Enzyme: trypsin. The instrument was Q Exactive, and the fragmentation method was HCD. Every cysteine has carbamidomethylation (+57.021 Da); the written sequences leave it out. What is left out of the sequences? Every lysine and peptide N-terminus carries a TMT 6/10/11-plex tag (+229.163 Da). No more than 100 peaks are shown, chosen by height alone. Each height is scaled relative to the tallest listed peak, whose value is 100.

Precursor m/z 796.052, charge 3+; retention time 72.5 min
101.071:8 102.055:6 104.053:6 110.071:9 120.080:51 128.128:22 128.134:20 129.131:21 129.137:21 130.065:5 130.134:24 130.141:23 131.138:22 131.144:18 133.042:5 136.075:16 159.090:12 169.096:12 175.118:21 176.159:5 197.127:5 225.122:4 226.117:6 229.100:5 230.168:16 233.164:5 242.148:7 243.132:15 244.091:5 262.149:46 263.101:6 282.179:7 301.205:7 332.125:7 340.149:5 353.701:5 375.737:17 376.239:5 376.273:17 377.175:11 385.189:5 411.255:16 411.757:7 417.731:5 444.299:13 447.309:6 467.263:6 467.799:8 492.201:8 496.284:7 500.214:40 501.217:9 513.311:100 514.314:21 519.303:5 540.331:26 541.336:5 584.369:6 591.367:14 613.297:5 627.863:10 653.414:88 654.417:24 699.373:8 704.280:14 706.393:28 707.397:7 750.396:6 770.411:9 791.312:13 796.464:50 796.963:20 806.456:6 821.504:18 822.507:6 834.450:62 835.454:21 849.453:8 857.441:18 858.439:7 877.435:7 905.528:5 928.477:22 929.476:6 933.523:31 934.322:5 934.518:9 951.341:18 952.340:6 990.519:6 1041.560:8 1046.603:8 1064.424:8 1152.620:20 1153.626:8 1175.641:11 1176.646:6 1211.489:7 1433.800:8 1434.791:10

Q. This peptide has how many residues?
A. Length: 18 residues.

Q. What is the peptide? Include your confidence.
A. TLFDQVLEFLCSPDDDSR (99%)

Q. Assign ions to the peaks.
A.
175.118: y1
262.149: y2
377.175: y3
492.201: y4
704.280: y6
791.312: y7
951.341: y8
1064.424: y9
1211.489: y10
444.299: b2
591.367: b3
706.393: b4
834.450: b5
933.523: b6
1046.603: b7
1175.641: b8
934.322: y8-NH3
806.456: a5
905.528: a6
101.071: imm(Q)
102.055: imm(E)
120.080: imm(F)
133.042: imm(C(cam))
230.168: tag ion
128.128: reporter
128.134: reporter
129.131: reporter
129.137: reporter
130.134: reporter
130.141: reporter
131.138: reporter
131.144: reporter
707.397: b4 13C
835.454: b5 13C
934.518: b6 13C
952.340: y8 13C
1176.646: b8 13C